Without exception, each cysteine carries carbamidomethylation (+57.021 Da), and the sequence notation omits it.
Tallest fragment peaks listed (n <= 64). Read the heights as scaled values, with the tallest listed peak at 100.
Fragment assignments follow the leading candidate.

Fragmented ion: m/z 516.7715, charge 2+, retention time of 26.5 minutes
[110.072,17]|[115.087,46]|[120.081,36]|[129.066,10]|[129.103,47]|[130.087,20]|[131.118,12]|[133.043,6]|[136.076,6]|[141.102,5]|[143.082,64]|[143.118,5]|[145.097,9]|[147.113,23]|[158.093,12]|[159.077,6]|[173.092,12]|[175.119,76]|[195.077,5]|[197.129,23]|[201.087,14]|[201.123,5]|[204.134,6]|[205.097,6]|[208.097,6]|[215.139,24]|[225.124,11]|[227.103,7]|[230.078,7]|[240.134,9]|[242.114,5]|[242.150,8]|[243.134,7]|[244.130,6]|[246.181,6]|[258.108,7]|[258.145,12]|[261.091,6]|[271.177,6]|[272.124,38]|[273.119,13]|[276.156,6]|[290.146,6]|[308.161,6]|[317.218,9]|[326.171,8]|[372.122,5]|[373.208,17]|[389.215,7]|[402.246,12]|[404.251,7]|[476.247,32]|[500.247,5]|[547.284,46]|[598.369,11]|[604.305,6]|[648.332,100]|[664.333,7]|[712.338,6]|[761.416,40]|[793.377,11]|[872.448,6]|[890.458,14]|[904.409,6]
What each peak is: 115.087 [a2], 143.082 [b2], 145.097 [int. TA-CO], 158.093 [y1-NH3], 159.077 [int. AS], 173.092 [int. TA], 175.119 [y1], 197.129 [int. IT-H2O], 201.087 [int. AE], 215.139 [int. IT], 225.124 [int. EI-H2O], 240.134 [int. ASV-H2O], 243.134 [int. EI], 244.130 [a3], 258.145 [int. ASV], 272.124 [b3], 273.119 [y2-NH3], 290.146 [y2], 373.208 [int. ITAS], 389.215 [y3], 476.247 [y4], 547.284 [y5], 648.332 [y6], 761.416 [y7], 872.448 [y8-H2O], 890.458 [y8]
Peptide matches: {"AAEITASVDR": "high"}
Chemical formula: C42H73N13O17 | Monoisotopic mass: 1031.5247 Da | Precursor error: +3.6 ppm | Matched intensity: 64% | Backbone bonds with an ion: 8 of 9 | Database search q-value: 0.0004 | From protein: Tetraspanin-11 (Tspan11, Q9D1D1) | Residues whose order the peaks leave open: none

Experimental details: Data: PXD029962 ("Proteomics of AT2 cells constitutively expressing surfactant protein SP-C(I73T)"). The sample under study is from Mus musculus. Sample details: strain: C57BL/6J; material: isolated lung alveolar type 2 cells; genotype: Sftpc I73T knock-in (I73T/CreERT). The protein sample was treated with trypsin for digestion. Tandem mass spectra were obtained on Q Exactive HF by means of HCD fragmentation.